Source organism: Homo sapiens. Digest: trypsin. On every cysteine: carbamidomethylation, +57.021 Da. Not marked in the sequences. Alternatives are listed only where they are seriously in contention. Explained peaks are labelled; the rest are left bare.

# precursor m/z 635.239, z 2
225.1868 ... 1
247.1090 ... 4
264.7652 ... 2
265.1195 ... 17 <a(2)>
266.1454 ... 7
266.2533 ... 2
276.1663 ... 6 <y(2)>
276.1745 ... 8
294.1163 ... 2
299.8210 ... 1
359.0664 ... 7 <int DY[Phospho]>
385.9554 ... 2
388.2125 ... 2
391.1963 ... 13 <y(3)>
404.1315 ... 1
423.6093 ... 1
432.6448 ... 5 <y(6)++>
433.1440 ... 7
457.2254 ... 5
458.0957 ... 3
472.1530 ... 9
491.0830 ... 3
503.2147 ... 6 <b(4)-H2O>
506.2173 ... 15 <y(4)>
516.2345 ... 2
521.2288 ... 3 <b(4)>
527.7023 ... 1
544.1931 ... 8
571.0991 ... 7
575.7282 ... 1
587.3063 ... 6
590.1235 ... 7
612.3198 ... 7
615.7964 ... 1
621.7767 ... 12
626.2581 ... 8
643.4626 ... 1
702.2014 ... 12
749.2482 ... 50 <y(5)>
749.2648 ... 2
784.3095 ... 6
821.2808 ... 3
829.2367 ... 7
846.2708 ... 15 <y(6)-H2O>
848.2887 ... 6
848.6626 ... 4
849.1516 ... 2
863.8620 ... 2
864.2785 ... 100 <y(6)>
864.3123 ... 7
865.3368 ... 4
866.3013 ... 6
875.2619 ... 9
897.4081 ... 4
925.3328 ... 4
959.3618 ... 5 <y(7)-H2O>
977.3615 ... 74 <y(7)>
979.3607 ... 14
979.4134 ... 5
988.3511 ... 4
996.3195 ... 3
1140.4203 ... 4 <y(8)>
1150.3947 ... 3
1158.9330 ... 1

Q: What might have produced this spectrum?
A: EYLDY[Phospho]DDTR - 99%